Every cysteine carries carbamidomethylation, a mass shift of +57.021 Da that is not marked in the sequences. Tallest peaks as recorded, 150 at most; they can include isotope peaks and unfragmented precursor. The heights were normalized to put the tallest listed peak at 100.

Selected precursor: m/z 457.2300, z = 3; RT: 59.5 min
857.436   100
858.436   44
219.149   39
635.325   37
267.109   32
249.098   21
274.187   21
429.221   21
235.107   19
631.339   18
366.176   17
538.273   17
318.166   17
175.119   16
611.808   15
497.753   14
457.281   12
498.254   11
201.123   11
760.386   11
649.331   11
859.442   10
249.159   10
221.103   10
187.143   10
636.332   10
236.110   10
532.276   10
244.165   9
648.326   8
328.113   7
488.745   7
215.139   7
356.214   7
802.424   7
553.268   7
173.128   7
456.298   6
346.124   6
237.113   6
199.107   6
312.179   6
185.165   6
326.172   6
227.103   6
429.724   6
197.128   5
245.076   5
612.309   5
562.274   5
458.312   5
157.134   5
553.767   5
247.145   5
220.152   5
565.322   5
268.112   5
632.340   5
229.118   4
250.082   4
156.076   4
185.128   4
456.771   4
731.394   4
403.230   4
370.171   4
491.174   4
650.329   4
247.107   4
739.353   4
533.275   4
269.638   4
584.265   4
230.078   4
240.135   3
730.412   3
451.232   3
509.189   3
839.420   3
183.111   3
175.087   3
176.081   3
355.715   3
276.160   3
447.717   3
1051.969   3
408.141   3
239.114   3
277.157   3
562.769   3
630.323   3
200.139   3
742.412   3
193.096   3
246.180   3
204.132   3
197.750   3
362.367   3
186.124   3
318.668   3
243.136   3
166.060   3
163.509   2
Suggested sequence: FVEHPEVEEVR [firm]
PTMs: none; Elemental formula: C61H92N16O20; Monoisotopic mass: 1368.6674 Da; Mass error: +0.6 ppm; Bond coverage: 10 of 10; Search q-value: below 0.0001; Protein's organism: Aquifex aeolicus; Neutral mass: 1368.668 Da; Order not fixed by the main ion series: none
Matched peaks: 175.119: y1+ | 199.107: internal PE-CO | 201.123: internal VE-CO | 219.149: a2+ | 220.152: a2+ isotope | 227.103: internal PE | 229.118: internal VE | 239.114: internal EH-CO | 247.145: b2+ | 249.098: internal EH-H2O | 267.109: internal EH | 268.112: internal EH isotope | 274.187: y2+ | 326.172: internal PEV | 366.176: internal VEH | 370.171: b6++ | 403.230: y3+ | 429.221: y7++ | 429.724: y7++ isotope | 451.232: p-H2O+++ | 488.745: y8-H2O++ | 497.753: y8++ | 498.254: y8++ isotope | 532.276: y4+ | 533.275: y4+ isotope | 553.268: y9-H2O++ | 553.767: y9-H2O++ isotope | 562.274: y9++ | 611.808: y10++ | 612.309: y10++ isotope | 631.339: y5+ | 632.340: y5+ isotope | 760.386: y6+ | 839.420: y7-H2O+ | 857.436: y7+ | 858.436: y7+ isotope | 859.442: y7+ 2nd isotope

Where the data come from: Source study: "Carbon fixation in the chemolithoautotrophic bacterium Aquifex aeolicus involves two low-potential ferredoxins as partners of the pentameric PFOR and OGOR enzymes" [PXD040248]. The sample is from Aquifex aeolicus. Experimental condition: strain: VF5; material: cells; medium: SME mineral medium with thiosulfate under H2/CO2; time: late exponential phase; extract: total protein extract (5% SDS), S-Trap digestion. Proteins were subjected to digestion with trypsin. Measured on Q Exactive (HCD).